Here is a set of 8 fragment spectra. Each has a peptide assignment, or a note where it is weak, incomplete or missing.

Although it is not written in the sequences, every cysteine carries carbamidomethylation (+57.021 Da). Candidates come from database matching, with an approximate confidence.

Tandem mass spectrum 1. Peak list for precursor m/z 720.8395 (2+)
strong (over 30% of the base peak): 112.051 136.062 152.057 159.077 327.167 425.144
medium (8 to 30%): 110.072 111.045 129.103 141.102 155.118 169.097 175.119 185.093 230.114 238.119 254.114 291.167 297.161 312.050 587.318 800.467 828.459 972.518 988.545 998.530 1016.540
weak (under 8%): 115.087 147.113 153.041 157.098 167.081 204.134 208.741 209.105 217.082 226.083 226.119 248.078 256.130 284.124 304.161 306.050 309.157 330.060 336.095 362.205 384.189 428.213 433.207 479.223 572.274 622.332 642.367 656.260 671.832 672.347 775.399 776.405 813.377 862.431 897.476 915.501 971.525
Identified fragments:
425.144  y4
828.459  b7
1016.540  b9
159.077  y2-H3PO4
230.114  y3-H3PO4
327.167  y4-H3PO4
428.213  y5-H3PO4
897.476  b8-H2O
998.530  b9-H2O
800.467  a7
988.545  a9
336.095  internal PAS(ph)
Hits: {"RKVEESVSTPAS(ph)A": "98%"}

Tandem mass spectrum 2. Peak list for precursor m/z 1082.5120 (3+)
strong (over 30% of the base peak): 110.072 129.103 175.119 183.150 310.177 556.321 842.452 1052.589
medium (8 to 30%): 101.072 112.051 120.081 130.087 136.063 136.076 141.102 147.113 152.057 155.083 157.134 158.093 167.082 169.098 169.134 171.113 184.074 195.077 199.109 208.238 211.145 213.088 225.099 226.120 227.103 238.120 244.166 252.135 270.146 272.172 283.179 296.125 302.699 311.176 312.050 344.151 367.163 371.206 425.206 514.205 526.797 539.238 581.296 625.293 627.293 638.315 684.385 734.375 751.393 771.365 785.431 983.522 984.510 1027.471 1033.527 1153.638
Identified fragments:
175.119  y1
556.321  y5
684.385  y6
785.431  y7
842.452  y8
1052.589  y10
526.797  y10(2+)
1153.638  y11
225.099  b2
514.205  b5
627.293  b6
1027.471  b11
158.093  y1-NH3
371.206  y3-NH3
101.072  immonium Q
110.072  immonium H
Hits: {"HSMSAIGSGQASGTGSVAS(ph)PELTPIGTQPANVR": "60%", "HSMSAIGSGQAS(ph)GTGSVASPELTPIGTQPANVR": "15%", "HSMSAIGSGQASGTGS(ph)VASPELTPIGTQPANVR": "10%", "anything else": "15%"}

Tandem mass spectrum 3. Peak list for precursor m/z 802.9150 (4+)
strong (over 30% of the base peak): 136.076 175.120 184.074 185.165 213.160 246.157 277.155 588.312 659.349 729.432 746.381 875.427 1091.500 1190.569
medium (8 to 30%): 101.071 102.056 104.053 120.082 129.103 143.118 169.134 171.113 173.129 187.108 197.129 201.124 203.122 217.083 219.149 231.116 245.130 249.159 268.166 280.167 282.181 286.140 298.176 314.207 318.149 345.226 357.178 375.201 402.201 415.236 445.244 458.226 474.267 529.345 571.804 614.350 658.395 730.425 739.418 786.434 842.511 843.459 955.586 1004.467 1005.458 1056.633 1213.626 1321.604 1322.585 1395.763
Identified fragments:
175.120  y1
246.157  y2
345.226  y3
474.267  y4
588.312  y5
659.349  y6
746.381  y7
875.427  y8
1004.467  y9
1091.500  y10
1190.569  y11
1321.604  y12
213.160  b2
314.207  b3
614.350  b7
786.434  b9
843.459  b10
185.165  a2
143.118  internal GL-CO
171.113  internal GL
173.129  internal VT-CO
187.108  internal VS
201.124  internal VT
203.122  internal VM-CO
217.083  internal SE
231.116  internal VM
249.159  internal LY-CO
277.155  internal LY
286.140  internal GLD
318.149  internal SVM
357.178  internal AGLD
102.056  immonium E
104.053  immonium M
136.076  immonium Y
Hits: {"VITSGGVTAGLDAALYLVSVMVSEESANEVAR": "99%"}

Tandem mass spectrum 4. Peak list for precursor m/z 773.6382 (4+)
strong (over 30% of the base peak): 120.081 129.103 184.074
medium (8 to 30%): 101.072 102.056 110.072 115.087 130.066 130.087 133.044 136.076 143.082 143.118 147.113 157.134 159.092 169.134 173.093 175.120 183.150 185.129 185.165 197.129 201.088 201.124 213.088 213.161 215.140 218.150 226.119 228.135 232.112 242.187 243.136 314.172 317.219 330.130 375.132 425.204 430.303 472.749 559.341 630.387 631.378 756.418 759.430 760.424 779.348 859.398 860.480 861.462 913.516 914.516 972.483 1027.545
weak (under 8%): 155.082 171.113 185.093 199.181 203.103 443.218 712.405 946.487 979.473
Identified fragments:
147.113  y1
218.150  y2
317.219  y3
430.303  y4
559.341  y5
630.387  y6
759.430  y7
860.480  y8
242.187  b2
859.398  b8
972.483  b9
129.103  y1-H2O
130.087  y1-NH3
201.124  y2-NH3
1027.545  y10-H2O
314.172  internal IEA
330.130  internal AEE
102.056  immonium E
120.081  immonium F
133.044  immonium C(cam)
Hits: {"LKAAEECGIEAELIKFDENATEAELVAK": "90%"}

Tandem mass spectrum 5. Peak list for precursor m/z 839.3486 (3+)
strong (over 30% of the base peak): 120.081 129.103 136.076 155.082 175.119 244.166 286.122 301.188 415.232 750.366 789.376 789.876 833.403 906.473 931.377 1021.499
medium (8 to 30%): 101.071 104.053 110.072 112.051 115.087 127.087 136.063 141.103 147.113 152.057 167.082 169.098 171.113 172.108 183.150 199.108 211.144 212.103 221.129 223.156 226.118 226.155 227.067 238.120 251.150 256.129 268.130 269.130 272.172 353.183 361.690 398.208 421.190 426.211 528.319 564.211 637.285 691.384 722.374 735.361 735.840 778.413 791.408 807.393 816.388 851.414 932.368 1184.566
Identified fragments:
147.113  y1
244.166  y2
301.188  y3
415.232  y4
528.319  y5
691.384  y6
778.413  y7
906.473  y9
1021.499  y10
1184.566  y11
129.103  y1-H2O
226.155  y2-H2O
398.208  y4-NH3
833.403  y16-H3PO4(2+)
286.122  internal PGM
564.211  internal PGMYD
104.053  immonium M
136.076  immonium Y
Hits: {"NSRNNS(ph)IT(ph)PGMYDGASYLNGPK": "60%", "NS(ph)RNNSIT(ph)PGMYDGASYLNGPK": "35%"}

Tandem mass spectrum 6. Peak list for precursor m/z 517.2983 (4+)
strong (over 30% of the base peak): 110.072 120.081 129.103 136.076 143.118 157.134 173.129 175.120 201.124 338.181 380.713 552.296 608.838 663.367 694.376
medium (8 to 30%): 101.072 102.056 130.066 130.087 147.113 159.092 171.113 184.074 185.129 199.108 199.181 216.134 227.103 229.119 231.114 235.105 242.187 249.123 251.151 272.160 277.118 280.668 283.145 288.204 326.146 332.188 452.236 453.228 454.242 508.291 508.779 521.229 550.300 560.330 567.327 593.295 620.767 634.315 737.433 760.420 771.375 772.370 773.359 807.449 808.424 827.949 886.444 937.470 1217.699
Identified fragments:
175.120  y1
560.330  y4
280.668  y4(2+)
338.181  y5(2+)
452.236  y7(2+)
508.779  y8(2+)
552.296  y9(2+)
608.838  y10(2+)
827.949  y15(2+)
171.113  b2
737.433  b8
772.370  y6-H2O
773.359  y6-NH3
886.444  y7-NH3
143.118  a2
326.146  internal PGNG
101.072  immonium Q
Hits: {"GLLKPGNGLLSILDDQTRR": "99%"}

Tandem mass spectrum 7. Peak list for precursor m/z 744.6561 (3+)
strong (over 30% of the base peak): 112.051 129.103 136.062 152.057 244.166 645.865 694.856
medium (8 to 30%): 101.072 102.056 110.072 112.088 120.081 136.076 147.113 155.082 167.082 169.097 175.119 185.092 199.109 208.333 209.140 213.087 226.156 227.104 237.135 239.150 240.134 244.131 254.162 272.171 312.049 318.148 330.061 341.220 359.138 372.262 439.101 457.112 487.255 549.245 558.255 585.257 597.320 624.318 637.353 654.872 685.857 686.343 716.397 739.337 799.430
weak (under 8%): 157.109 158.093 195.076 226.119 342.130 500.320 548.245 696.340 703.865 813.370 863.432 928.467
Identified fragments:
147.113  y1
244.166  y2
372.262  y3
500.320  y4
716.397  y6
863.432  y7
213.087  b2
342.130  b3
585.257  b5
813.370  b7
129.103  y1-H2O
226.156  y2-H2O
799.430  y7-CH4SO
195.076  b2-H2O
227.104  b4-NH3(2+)
185.092  a2
101.072  immonium Q
102.056  immonium E
120.081  immonium F
Hits: {"DPEKDDINS(ph)FQM(ox)TDQKPK": "99%"}

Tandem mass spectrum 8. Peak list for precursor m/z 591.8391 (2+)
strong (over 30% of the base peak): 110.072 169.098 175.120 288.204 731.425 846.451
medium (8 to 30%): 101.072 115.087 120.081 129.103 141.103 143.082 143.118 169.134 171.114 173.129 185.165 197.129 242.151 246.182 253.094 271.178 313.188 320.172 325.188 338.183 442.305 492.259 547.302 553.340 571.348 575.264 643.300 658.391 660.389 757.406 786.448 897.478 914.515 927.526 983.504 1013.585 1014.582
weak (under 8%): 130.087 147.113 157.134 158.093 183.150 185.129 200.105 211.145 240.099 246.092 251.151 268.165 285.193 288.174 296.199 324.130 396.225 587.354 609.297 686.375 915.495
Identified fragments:
147.113  y1
246.182  y2
442.305  y4
571.348  y5
686.375  y6
757.406  y7
927.526  y9
143.082  b2
313.188  b4
129.103  y1-H2O
130.087  y1-NH3
553.340  y5-H2O
115.087  a2
285.193  a4
Hits: {"AALGLADEPVVK": "90%"}

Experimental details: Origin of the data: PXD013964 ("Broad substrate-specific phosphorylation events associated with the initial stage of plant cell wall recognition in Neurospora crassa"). The biological material was derived from Neurospora crassa. Protease for the digest: trypsin. For these measurements the instrument was Q Exactive.